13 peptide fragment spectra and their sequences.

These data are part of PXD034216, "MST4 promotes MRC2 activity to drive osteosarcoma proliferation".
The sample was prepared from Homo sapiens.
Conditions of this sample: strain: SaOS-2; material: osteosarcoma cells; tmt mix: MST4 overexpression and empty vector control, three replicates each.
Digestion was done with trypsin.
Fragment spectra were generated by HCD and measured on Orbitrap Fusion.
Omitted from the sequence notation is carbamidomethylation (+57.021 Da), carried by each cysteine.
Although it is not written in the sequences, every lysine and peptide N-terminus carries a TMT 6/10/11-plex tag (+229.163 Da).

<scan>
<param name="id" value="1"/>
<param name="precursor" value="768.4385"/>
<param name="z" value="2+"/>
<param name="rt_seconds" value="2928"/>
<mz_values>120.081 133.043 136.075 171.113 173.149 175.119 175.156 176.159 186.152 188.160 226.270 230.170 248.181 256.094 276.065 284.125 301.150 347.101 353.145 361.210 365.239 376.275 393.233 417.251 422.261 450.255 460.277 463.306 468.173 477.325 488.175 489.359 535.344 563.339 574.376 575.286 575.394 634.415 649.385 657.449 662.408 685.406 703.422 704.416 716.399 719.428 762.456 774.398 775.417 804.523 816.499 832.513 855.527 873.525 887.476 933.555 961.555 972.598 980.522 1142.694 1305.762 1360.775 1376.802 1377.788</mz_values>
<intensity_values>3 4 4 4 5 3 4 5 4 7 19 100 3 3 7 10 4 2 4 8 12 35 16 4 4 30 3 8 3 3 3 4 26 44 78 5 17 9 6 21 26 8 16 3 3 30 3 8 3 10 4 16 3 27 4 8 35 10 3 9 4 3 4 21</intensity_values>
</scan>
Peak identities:
376.275,y1
463.306,y2
649.385,y3
762.456,y4
417.251,y5^2+
961.555,y6
361.210,b1
460.277,b2
774.398,b5
887.476,b6
230.170,tag ion
Candidates, best first: {"MVDQAIWSK": "90%"}
Mods: only the fixed ones
Mass error: +2.7 ppm

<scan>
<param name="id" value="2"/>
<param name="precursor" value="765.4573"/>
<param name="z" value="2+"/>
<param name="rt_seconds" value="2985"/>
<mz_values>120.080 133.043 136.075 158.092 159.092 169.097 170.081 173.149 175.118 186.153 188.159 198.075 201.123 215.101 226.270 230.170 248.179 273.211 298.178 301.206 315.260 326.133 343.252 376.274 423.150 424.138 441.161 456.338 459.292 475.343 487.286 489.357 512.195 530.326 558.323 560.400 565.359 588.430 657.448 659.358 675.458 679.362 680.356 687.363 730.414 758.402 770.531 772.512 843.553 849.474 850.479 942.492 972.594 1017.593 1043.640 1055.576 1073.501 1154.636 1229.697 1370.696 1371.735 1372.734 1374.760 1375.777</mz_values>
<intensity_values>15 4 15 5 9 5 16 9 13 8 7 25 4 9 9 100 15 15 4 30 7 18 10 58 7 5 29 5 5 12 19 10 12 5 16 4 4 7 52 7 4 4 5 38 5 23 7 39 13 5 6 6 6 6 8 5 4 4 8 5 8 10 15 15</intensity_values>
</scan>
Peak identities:
376.274,y1
475.343,y2
588.430,y3
675.458,y4
772.512,y5
843.553,y6
972.594,y7
1043.640,y8
1229.697,y9
301.206,b1
487.286,b2
558.323,b3
687.363,b4
758.402,b5
942.492,b7
1055.576,b8
1154.636,b9
657.448,y4-18
273.211,a1
459.292,a2
530.326,a3
169.097,int. AP
201.123,int. SL
298.178,int. PSL
159.092,imm(W)
230.170,tag ion
Candidates, best first: {"AWAEAPSLVK": "99%"}
Mods: only the fixed ones
Mass error: -1.2 ppm

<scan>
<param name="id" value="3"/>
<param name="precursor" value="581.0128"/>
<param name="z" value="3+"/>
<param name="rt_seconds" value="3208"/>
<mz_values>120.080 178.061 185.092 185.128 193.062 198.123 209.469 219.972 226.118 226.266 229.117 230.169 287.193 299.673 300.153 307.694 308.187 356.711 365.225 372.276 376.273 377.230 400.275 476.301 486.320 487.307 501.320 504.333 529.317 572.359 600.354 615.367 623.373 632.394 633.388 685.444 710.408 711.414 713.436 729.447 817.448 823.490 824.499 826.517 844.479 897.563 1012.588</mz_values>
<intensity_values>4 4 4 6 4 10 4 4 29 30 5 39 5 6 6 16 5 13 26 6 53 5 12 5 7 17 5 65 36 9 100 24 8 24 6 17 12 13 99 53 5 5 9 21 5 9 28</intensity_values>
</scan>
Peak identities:
376.273,y1
504.333,y2
632.394,y3
729.447,y4
365.225,y4^2+
844.479,y5
287.193,b1
400.275,b2
529.317,b3
600.354,b4
713.436,b5
826.517,b6
897.563,b7
1012.588,b8
486.320,y2-18
487.307,y2-17
615.367,y3-17
308.187,y3-17^2+
356.711,y4-17^2+
372.276,a2
501.320,a3
572.359,a4
685.444,a5
185.128,int. AL
198.123,int. PQ-28
226.118,int. PQ
300.153,int. LAD
230.169,tag ion
Candidates, best first: {"GLEALLADPQQK": "99%"}
Mods: only the fixed ones
Mass error: -1.2 ppm

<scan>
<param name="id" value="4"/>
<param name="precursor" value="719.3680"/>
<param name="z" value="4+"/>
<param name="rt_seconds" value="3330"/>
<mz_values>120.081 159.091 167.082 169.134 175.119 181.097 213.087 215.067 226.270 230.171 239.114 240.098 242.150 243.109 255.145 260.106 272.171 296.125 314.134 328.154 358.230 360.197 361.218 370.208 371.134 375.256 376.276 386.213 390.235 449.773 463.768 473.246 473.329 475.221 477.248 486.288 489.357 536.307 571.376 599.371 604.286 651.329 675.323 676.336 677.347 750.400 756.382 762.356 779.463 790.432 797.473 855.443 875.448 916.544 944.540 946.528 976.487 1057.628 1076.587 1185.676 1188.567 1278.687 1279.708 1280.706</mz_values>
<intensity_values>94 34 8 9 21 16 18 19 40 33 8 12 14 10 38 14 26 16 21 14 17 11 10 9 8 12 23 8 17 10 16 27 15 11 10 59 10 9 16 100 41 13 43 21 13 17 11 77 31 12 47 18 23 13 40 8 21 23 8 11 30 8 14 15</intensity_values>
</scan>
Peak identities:
175.119,y1
272.171,y2
386.213,y3
473.246,y4
604.286,y5
675.323,y6
762.356,y7
976.487,y9
1188.567,y11
358.230,b1
486.288,b2
599.371,b3
797.473,b5
944.540,b6
1057.628,b7
1185.676,b8
255.145,y2-17
779.463,b5-18
571.376,a3
916.544,a6
213.087,int. PD
242.150,int. QL
243.109,int. QN
260.106,int. QM
296.125,int. PDT-18
314.134,int. PDT
370.208,int. LQQ
120.081,imm(F)
230.171,tag ion
Candidates, best first: {"QQLPTFLQQMQNPDTLSAMSNPR": "99%"}
Mods: only the fixed ones
Mass error: +2.2 ppm

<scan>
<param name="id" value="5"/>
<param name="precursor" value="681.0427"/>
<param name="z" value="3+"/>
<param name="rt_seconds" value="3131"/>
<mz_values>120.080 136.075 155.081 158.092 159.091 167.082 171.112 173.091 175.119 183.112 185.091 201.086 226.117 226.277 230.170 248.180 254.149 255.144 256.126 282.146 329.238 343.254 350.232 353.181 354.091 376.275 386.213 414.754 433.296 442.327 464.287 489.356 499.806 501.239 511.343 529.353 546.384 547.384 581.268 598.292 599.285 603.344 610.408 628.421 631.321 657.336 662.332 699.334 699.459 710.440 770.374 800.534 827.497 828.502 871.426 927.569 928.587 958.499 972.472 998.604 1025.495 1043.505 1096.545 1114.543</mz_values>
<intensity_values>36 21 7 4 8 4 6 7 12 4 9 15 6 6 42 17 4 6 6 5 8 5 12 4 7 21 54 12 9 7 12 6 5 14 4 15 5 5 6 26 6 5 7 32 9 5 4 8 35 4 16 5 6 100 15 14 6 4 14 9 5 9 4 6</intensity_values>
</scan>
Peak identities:
175.119,y1
386.213,y4
501.239,y5
598.292,y6
699.334,y7
770.374,y8
871.426,y9
972.472,y10
1043.505,y11
1114.543,y12
329.238,b1
442.327,b2
529.353,b3
628.421,b4
699.459,b5
828.502,b6
927.569,b7
998.604,b8
158.092,y1-17
255.144,y2-17
581.268,y6-17
1025.495,y11-18
1096.545,y12-18
511.343,b3-18
610.408,b4-18
155.081,int. GP
171.112,int. VA
173.091,int. AT
201.086,int. AE
230.170,tag ion
Candidates, best first: {"VLSVAEVAATTATPDGGPR": "99%"}
Mods: only the fixed ones
Mass error: +0.4 ppm

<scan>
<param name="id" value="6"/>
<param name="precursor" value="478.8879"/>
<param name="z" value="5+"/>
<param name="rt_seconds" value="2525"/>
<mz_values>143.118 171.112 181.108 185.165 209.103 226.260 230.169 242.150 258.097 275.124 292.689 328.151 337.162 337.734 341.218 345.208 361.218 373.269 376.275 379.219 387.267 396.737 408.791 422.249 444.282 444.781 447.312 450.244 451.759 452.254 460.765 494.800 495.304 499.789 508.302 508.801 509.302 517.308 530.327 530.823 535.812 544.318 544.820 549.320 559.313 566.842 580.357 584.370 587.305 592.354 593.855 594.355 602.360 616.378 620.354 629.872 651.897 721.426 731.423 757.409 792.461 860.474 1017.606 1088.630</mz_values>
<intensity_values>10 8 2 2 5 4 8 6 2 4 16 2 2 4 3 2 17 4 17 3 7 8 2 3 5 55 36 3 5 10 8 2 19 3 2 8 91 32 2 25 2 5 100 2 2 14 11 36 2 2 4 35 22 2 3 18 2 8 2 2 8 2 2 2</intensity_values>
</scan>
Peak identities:
376.275,y1
447.312,y2
584.370,y3
292.689,y3^2+
721.426,y4
361.218,y4^2+
792.461,y5
396.737,y5^2+
460.765,y6^2+
517.308,y7^2+
345.208,y7^3+
566.842,y8^2+
602.360,y9^2+
651.897,y10^2+
337.734,b2^2+
387.267,b3^2+
444.781,b4^2+
509.302,b5^2+
1088.630,b6
544.820,b6^2+
594.355,b7^2+
629.872,b8^2+
452.254,y6-17^2+
535.812,b6-18^2+
143.118,int. AV-28
171.112,int. AV
181.108,int. AH-28
209.103,int. AH
242.150,int. LQ
275.124,int. HH
337.162,int. QAH
341.218,int. VLQ
450.244,int. LQAH
230.169,tag ion
Candidates, best first: {"SKVDEAVAVLQAHHAK": "99%"}
Mods: only the fixed ones
Mass error: -0.8 ppm

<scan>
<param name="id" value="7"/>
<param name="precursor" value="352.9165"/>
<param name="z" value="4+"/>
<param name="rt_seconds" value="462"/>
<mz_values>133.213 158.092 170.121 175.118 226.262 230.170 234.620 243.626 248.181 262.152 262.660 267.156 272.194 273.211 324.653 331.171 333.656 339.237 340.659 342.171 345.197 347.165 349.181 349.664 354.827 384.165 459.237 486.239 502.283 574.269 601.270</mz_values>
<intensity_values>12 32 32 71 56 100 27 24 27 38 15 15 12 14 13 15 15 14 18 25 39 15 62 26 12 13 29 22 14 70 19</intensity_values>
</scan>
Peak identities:
175.118,y1
262.152,y2
349.181,y3
486.239,y4
243.626,y4^2+
601.270,y5
349.664,y6^2+
345.197,b1
459.237,b2
574.269,b3
158.092,y1-17
331.171,y3-18
234.620,y4-18^2+
340.659,y6-18^2+
347.165,b4-18^2+
230.170,tag ion
Candidates, best first: {"DNDHPDHSSR": "99%"}
Mods: only the fixed ones
Mass error: +2.8 ppm

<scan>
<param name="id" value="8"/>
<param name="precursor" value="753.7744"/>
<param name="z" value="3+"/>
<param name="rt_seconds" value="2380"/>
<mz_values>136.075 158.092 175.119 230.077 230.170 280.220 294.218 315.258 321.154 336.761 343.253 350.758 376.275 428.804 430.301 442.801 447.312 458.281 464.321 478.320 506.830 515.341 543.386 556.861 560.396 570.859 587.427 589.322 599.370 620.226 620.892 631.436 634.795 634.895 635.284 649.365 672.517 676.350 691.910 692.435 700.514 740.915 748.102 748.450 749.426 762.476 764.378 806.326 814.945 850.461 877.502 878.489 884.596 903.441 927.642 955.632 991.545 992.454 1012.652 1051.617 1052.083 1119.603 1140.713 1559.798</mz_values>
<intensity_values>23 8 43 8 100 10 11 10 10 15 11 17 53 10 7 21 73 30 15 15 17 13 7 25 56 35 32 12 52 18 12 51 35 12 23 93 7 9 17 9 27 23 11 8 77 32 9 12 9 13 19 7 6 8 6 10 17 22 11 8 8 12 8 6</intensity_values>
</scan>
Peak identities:
376.275,y1
447.312,y2
560.396,y3
631.436,y4
762.476,y5
877.502,y6
991.545,y7
1119.603,y9
1559.798,y14
587.427,b1
294.218,b1^2+
700.514,b2
350.758,b2^2+
884.596,b4
442.801,b4^2+
955.632,b5
478.320,b5^2+
1012.652,b6
506.830,b6^2+
1140.713,b7
570.859,b7^2+
599.370,b8^2+
634.895,b9^2+
691.910,b10^2+
749.426,b11^2+
814.945,b12^2+
850.461,b13^2+
740.915,b11-17^2+
672.517,a2
927.642,a5
748.102,precursor-17^3+
230.077,int. ND
230.170,tag ion
Candidates, best first: {"KLPSAGQGANDMALAK": "99%"}
Mods: only the fixed ones
Mass error: -0.5 ppm

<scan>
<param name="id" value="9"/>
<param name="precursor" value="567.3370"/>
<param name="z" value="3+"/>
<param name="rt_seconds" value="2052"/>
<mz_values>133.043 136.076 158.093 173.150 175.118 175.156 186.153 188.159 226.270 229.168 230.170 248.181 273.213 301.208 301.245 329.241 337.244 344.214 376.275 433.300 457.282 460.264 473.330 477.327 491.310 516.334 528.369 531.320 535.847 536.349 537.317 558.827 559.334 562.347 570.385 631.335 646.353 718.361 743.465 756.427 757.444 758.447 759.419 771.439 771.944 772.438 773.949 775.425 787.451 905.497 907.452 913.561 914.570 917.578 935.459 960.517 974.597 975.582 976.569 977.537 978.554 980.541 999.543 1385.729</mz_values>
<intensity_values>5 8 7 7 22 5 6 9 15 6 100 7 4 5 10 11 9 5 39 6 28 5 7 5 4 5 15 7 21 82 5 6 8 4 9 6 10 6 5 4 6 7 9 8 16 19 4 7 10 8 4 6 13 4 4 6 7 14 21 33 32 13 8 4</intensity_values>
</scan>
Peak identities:
376.275,y1
477.327,y2
787.451,y4
999.543,y6
344.214,b1
913.561,b4
457.282,b4^2+
136.076,imm(Y)
230.170,tag ion
Candidates, best first: {"NKPDFYTK": "90%"}
Mods: only the fixed ones
Mass error: -1.3 ppm

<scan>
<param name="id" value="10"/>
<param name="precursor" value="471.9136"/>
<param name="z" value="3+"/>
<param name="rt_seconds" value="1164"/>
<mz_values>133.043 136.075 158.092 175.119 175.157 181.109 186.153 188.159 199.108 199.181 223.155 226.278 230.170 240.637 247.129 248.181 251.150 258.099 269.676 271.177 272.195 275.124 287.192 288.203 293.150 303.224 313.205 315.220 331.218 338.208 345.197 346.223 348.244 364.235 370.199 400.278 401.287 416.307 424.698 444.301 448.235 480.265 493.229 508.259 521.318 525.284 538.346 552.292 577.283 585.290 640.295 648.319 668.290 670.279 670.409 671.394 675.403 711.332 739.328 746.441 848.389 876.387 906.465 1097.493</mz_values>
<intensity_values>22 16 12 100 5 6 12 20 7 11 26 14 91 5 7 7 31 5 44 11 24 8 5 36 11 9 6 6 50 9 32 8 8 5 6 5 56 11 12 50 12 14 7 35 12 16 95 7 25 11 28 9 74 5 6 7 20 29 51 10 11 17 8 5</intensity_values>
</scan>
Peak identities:
175.119,y1
288.203,y2
401.287,y3
538.346,y4
269.676,y4^2+
675.403,y5
338.208,y5^2+
746.441,y6
906.465,y7
345.197,b1
508.259,b2
668.290,b3
739.328,b4
876.387,b5
158.092,y1-17
271.177,y2-17
521.318,y4-17
480.265,a2
640.295,a3
711.332,a4
848.389,a5
223.155,int. HL-28
247.129,int. HH-28
251.150,int. HL
275.124,int. HH
364.235,int. HLI
133.043,imm(C(cam))
136.075,imm(Y)
230.170,tag ion
Candidates, best first: {"DYCAHHLIR": "99%"}
Mods: only the fixed ones
Mass error: +0.3 ppm

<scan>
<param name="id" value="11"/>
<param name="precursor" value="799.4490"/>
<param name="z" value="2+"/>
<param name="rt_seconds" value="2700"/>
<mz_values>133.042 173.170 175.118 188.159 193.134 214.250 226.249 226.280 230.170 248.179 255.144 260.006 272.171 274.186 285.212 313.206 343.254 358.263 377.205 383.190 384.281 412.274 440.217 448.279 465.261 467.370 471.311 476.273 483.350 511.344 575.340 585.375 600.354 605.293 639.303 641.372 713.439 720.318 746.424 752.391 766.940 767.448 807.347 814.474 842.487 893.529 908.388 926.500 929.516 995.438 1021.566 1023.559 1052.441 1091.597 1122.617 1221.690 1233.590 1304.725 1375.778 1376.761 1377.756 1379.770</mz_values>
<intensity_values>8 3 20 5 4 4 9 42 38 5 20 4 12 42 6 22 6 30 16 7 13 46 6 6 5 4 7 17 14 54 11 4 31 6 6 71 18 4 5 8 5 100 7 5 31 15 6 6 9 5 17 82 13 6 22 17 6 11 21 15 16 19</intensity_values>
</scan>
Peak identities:
175.118,y1
272.171,y2
641.372,y6
926.500,y9
1023.559,y10
1122.617,y11
1221.690,y12
377.205,b1
476.273,b2
575.340,b3
842.487,b6
255.144,y2-17
412.274,b2-64
511.344,b3-64
893.529,b7-64
448.279,a2
767.448,precursor-64^2+
383.190,int. PGLD
230.170,tag ion
Candidates, best first: {"M(+15.99)VVPGLDGAQIPR": "99%"}
Mods: oxidation on M1
Mass error: -1.6 ppm

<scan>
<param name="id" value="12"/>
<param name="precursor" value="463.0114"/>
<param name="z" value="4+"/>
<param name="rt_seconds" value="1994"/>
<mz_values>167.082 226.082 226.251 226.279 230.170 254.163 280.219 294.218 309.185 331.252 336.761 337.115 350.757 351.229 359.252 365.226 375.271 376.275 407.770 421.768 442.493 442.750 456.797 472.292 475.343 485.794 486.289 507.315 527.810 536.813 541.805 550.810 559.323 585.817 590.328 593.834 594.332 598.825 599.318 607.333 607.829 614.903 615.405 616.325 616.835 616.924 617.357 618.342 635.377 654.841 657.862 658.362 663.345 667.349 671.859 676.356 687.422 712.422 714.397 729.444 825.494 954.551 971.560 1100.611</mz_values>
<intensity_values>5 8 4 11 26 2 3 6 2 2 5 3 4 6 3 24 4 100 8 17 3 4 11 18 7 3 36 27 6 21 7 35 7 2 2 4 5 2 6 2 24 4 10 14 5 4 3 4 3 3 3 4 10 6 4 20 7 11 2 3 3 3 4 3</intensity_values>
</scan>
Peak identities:
376.275,y1
507.315,y2
254.163,y2^2+
635.377,y3
729.444,b4
365.226,b4^2+
421.768,b5^2+
486.289,b6^2+
1100.611,b7
550.810,b7^2+
607.829,b8^2+
671.859,b9^2+
359.252,y1-17
618.342,y3-17
712.422,b4-17
825.494,b5-17
954.551,b6-17
541.805,b7-18^2+
598.825,b8-18^2+
599.318,b8-17^2+
663.345,b9-17^2+
230.170,tag ion
Candidates, best first: {"TRLELEENQMK": "99%"}
Mods: only the fixed ones
Mass error: -0.9 ppm

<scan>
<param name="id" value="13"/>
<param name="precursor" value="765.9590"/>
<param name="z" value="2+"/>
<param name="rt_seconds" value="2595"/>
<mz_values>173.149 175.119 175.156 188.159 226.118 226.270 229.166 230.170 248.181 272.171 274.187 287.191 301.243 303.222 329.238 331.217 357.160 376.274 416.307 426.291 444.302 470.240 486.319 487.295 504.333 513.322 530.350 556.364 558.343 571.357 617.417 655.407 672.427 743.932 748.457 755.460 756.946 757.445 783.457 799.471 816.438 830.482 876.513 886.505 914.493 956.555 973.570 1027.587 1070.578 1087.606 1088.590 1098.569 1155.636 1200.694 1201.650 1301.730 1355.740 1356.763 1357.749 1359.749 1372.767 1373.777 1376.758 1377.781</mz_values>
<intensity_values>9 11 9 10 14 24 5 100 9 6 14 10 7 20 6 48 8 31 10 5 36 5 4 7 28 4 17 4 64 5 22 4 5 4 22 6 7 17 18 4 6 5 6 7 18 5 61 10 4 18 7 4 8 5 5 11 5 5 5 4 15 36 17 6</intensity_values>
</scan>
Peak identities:
376.274,y1
504.333,y2
617.417,y3
748.457,y4
876.513,y5
973.570,y6
487.295,y6^2+
1087.606,y7
1200.694,y8
331.217,b1
444.302,b2
558.343,b3
783.457,b5
914.493,b6
1027.587,b7
1155.636,b8
486.319,y2-18
956.555,y6-17
1070.578,y7-17
426.291,b2-18
303.222,a1
416.307,a2
530.350,a3
755.460,a5
886.505,a6
756.946,precursor-18^2+
757.445,precursor-17^2+
226.118,int. PQ
357.160,int. PQM
470.240,int. PQML
230.170,tag ion
Candidates, best first: {"TLNPQMLQK": "99%"}
Mods: only the fixed ones
Mass error: +1.9 ppm